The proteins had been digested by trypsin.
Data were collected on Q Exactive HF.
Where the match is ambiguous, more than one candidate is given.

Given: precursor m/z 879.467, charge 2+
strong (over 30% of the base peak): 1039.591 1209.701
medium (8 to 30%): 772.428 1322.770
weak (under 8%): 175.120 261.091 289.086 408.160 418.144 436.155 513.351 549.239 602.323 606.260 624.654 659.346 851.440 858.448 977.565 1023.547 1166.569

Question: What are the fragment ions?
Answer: 175.120 [y1] | 261.091 [a2] | 289.086 [b2] | 408.160 [a3] | 418.144 [b3-H2O] | 436.155 [b3] | 549.239 [b4] | 602.323 [y6] | 606.260 [b5] | 659.346 [y7] | 772.428 [y8] | 1039.591 [y11] | 1209.701 [y13] | 1322.770 [y14]

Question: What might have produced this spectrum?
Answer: (+26.02)-DM(+15.99)FIGLPAVIGGAGIER
Estimated probability: 85%
Next best: other, probability 15%

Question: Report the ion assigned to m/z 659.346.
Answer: m/z 659.346 is labelled y7, which refers to the last 7 residues (GGAGIER), charge 1+.

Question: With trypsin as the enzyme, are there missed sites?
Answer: Zero.

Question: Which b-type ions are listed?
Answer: b2, b3, b4 and b5.

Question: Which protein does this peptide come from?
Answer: L-lactate dehydrogenase (BN1205_023290, A0A0F7UY31, Toxoplasma gondii), residues 280 to 296.